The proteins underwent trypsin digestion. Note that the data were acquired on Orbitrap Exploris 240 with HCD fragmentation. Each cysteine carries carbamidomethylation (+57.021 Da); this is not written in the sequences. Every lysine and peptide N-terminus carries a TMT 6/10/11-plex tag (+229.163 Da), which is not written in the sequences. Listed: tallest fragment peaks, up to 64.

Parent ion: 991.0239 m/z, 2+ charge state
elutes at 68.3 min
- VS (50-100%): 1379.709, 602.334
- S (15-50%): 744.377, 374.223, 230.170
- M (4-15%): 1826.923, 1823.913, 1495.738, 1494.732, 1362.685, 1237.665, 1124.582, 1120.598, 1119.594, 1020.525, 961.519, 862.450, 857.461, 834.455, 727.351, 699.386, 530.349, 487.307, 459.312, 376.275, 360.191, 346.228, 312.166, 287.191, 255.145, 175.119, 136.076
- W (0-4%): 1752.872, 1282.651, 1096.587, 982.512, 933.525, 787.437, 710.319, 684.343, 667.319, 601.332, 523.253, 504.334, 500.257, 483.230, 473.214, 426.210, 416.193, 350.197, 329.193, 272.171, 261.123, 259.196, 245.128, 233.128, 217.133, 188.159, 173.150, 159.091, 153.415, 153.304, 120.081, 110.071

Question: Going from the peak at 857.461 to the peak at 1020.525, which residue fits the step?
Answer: They sit 163.064 apart, and that matches tyrosine (Y) (residue mass 163.063).

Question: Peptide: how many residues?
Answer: Length: 16 residues.

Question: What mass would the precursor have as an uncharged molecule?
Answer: The expression (m/z − 1.00728) × 2 evaluates to 1980.033 Da.

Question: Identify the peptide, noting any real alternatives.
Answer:
  GSIDPYVYLPFGNGPR, probability 99%

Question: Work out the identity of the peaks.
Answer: 120.081 immonium F, 136.076 immonium Y, 175.119 y1, 217.133 int(PF-CO), 230.170 cleaved tag, 233.128 int(PY-CO), 245.128 int(PF), 255.145 y2-NH3, 259.196 a1, 261.123 int(PY), 272.171 y2, 287.191 b1, 312.166 y3-NH3, 329.193 y3, 346.228 a2, 360.191 int(PYV), 374.223 b2, 416.193 int(PFGN), 426.210 y4-NH3, 459.312 a3, 473.214 int(PFGNG), 483.230 y5-NH3, 487.307 b3, 500.257 y5, 523.253 int(PYVY), 602.334 b4, 699.386 b5, 727.351 y7-NH3, 744.377 y7, 834.455 a6, 857.461 y8, 862.450 b6, 933.525 a7, 961.519 b7, 982.512 parent-NH3 2+, 1020.525 y9, 1096.587 a8, 1119.594 y10, 1120.598 y10 isotope, 1124.582 b8, 1237.665 b9, 1282.651 y11, 1362.685 y12-NH3, 1379.709 y12, 1494.732 y13, 1495.738 y13 isotope

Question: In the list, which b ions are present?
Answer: b1, b2, b3, b4, b5, b6, b7, b8 and b9.

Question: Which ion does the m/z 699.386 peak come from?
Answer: mz=699.386; ion=b5; description=the first 5 residues (GSIDP), charge 1+

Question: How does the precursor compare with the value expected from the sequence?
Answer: Calculated m/z 991.0227 implies an error of +1.2 ppm.